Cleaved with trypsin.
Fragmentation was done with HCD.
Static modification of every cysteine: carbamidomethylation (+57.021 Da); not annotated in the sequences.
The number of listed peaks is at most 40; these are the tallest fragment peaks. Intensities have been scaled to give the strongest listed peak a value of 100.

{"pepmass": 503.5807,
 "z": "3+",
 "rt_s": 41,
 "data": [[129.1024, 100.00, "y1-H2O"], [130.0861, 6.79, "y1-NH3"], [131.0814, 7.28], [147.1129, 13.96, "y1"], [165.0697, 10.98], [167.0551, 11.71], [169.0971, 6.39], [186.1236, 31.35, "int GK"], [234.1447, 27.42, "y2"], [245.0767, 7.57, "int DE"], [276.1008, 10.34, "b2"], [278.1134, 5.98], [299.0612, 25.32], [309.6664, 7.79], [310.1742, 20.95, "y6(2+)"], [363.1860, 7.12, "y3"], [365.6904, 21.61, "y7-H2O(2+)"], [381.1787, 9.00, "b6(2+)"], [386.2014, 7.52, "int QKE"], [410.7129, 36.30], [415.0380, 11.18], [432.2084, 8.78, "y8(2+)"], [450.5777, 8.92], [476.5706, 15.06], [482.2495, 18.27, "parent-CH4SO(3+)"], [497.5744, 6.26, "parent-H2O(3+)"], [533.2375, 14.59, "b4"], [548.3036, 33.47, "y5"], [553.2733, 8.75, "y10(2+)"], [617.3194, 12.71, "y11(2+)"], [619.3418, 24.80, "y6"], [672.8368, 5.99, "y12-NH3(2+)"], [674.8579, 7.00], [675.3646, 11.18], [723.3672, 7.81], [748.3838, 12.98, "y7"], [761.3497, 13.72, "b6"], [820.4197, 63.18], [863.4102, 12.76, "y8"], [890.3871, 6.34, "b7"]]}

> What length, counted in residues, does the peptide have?
13 amino acid residues.

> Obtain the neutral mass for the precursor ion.
1507.720 Da; that is (m/z − 1.00728) times 3.

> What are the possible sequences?
1) M(ox)QKEIDEAGKESK | firm

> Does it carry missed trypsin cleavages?
2; cleavage was missed after K3 and K10.

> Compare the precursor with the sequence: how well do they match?
The mass error is +1.0 ppm, as the calculated m/z is 503.5802.

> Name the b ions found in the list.
b2, b4, b6 and b7.

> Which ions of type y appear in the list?
y1, y2, y3, y5, y6, y7, y8, y10 and y11.